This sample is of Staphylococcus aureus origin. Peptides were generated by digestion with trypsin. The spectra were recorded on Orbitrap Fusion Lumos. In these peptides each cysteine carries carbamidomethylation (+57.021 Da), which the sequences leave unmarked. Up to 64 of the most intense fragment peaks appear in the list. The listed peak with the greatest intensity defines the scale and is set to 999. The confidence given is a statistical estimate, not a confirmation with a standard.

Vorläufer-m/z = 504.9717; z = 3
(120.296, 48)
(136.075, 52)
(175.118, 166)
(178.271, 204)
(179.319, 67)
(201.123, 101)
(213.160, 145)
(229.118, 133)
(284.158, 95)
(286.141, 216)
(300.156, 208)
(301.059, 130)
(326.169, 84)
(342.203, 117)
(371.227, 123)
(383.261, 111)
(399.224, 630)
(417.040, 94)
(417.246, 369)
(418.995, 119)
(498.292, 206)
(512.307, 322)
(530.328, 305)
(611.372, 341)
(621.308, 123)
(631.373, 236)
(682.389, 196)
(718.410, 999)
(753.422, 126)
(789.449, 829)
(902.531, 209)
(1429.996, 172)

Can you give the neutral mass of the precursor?
Using (m/z − 1.00728) × 3, the mass is 1511.893 Da.

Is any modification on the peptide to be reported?
Negative.

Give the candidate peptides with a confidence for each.
IDAVIVIASTILER (prob. 99%)

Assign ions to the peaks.
175.12  y(1)
201.12  a(2)
213.16  internal VI
229.12  b(2)
286.14  internal DAV
300.16  b(3)
371.23  a(4)
399.22  b(4)
417.25  y(3)
512.31  b(5)
530.33  y(4)
611.37  b(6)
631.37  y(5)
718.41  y(6)
789.45  y(7)
902.53  y(8)

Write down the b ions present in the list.
b2, b3, b4, b5 and b6.